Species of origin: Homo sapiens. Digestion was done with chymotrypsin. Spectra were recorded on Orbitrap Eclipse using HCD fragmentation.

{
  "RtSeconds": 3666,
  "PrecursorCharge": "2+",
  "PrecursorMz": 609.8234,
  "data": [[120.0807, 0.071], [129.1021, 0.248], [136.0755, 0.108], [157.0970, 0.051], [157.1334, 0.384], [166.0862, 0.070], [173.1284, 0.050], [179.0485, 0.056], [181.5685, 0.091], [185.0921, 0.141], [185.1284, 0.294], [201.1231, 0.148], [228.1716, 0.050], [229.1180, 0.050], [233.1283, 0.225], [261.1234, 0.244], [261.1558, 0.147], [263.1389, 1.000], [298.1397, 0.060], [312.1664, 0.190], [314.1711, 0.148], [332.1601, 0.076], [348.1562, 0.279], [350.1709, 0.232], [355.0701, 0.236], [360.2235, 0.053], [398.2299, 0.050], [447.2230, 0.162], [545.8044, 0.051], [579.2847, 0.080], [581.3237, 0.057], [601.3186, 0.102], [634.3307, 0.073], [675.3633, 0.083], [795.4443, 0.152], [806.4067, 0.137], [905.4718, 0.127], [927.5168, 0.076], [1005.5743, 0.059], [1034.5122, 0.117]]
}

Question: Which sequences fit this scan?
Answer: ALEVMESVVKN
Reliability: 0.99

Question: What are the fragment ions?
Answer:
* 157.1334 = a2
* 185.1284 = b2
* 314.1711 = b3
* 261.1558 = y2
* 806.4067 = y7
* 905.4718 = y8
* 1034.5122 = y9
* 675.3633 = y6
* 360.2235 = y3

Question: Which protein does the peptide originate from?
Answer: Hepatocyte growth factor-regulated tyrosine kinase substrate (HGS, O14964), residues 64 to 74.

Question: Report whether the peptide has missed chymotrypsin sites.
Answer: Total missed: 1 (after L2).